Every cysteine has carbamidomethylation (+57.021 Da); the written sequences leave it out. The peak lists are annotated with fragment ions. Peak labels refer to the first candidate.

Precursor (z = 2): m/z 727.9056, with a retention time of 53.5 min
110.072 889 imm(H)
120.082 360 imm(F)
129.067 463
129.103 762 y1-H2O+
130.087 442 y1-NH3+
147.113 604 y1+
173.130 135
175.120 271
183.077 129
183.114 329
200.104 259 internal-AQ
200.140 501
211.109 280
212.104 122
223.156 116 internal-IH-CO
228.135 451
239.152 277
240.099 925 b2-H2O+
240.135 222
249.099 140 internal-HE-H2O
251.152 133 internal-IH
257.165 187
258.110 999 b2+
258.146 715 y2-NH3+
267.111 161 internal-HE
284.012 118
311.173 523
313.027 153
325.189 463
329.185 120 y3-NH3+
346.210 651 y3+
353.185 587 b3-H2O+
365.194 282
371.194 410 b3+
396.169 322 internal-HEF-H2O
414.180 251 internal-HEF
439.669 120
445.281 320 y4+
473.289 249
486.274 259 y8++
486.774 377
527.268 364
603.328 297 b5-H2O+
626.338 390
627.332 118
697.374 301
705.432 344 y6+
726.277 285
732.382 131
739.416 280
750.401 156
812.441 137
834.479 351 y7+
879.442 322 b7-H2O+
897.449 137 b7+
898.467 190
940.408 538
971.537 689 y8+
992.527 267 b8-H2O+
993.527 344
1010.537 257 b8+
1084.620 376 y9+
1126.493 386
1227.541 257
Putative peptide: EQIIHEFLVAQK
Match confidence: 99%
Modified residues: none | Formula: C67H107N17O19 | Theoretical neutral mass: 1453.7929 Da | Mass error: +2.6 ppm | Matched intensity: 57% | Taxon: Homo sapiens | Neutral mass: 1453.797 Da | Order taken from the database: E1-Q2, A10-Q11

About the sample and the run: Sample: Homo sapiens. Acquired with HCD fragmentation.